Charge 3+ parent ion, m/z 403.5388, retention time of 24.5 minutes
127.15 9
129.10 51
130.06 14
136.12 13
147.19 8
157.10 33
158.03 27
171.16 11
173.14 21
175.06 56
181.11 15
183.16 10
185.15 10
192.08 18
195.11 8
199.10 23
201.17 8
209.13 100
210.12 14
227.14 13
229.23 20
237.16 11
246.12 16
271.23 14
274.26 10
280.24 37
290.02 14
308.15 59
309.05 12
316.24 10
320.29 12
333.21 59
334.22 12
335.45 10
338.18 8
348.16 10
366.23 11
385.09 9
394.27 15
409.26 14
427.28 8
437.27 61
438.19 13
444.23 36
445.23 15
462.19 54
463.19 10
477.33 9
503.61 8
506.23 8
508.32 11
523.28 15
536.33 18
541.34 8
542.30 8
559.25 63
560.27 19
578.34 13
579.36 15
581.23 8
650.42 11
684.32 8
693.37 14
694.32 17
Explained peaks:
175.06,y1
246.12,y2
333.21,y3
462.19,y4
559.25,y5
209.13,b2
308.15,b3
437.27,b4
536.33,b5
157.10,y1-H2O
444.23,y4-H2O
541.34,y5-H2O
181.11,a2
280.24,y5++ or a3
438.19,b4 M+1
463.19,y4 M+1
560.27,y5 M+1
Ranking:
- AHVEVNPESAR: high, 99%
Mods: none
Mass error: +0.0 ppm
Bond coverage: 9 of 10
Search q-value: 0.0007
Stretches of unproven order: A1-H2

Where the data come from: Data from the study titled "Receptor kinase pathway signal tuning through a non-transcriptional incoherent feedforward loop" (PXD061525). The sample was obtained from Arabidopsis thaliana. Proteins were proteolysed with trypsin. Spectrometer: Orbitrap Fusion. Expect fragment mass errors of up to 0.5 m/z.